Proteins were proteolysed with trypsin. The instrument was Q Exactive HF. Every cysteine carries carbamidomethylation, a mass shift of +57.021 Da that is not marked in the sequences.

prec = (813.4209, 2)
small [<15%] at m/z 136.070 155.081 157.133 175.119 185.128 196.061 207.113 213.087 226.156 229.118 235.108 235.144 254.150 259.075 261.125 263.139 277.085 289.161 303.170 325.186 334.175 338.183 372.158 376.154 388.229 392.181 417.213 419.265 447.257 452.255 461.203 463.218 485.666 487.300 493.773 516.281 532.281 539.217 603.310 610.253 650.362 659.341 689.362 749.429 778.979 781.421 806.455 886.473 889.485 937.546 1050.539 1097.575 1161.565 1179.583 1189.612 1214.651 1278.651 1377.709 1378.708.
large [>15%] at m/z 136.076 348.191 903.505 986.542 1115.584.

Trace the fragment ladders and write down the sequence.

From precursor m/z 813.4209 and charge 2+, the neutral mass comes to 1624.827 Da.

y series | from C-terminus | start H2O + H+ (19.018):
y1 175.119: +156.101 = R
y2 289.161: +114.042 = N
y3 388.229: +99.068 = V
y4 487.300: +99.071 = V
y5 650.362: +163.062 = Y
y6 749.429: +99.067 = V
y7 806.455: +57.026 = G
y8 903.505: +97.050 = P
y9 1050.539: +147.034 = M(+15.99)
y10 1179.583: +129.044 = E
y11 1278.651: +99.068 = V
MH+ minus the last y ion: 347.18 = a gap (residues unknown)

With a proton (1.007) as the starting point, the b ladder from the N-terminus reads:
b2 185.128: +184.121 = a gap consistent with A + L/I
b3 348.191: +163.063 = Y
b4 447.257: +99.066 = V

Sequence with mass gaps: (184.121 Da)YVEM(+15.99)PGVYVVNR.

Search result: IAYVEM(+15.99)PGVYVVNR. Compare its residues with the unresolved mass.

184.121 Da is IA, whose residues add up to 184.121.
The whole peptide comes to 1624.828 Da, against 1624.827 measured.

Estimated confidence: very high
Peak labels: [(136.08, "imm Y"), (155.08, "int(PG)"), (157.13, "a2"), (175.12, "y1"), (185.13, "b2"), (207.11, "int(AY-CO)"), (229.12, "int(VE)"), (235.11, "int(AY)"), (235.14, "int(YV-CO)"), (254.15, "int(PGV)"), (259.08, "int(EM(+15.99)-H2O)"), (263.14, "int(YV)"), (277.09, "int(EM(+15.99))"), (289.16, "y2"), (334.18, "int(AYV)"), (348.19, "b3"), (376.15, "int(VEM(+15.99))"), (388.23, "y3"), (392.18, "int(YVE)"), (417.21, "int(PGVY)"), (419.27, "a4"), (447.26, "b4"), (452.26, "y8^2"), (463.22, "int(AYVE)"), (487.30, "y4"), (516.28, "int(PGVYV)"), (539.22, "int(YVEM(+15.99))"), (650.36, "y5"), (659.34, "b6-CH4SO"), (749.43, "y6"), (781.42, "precursor-CH4SO^2"), (806.46, "y7"), (886.47, "y8-NH3"), (903.51, "y8"), (986.54, "y9-CH4SO"), (1050.54, "y9"), (1115.58, "y10-CH4SO"), (1161.57, "y10-H2O"), (1179.58, "y10"), (1214.65, "y11-CH4SO"), (1278.65, "y11"), (1377.71, "y12-CH4SO")]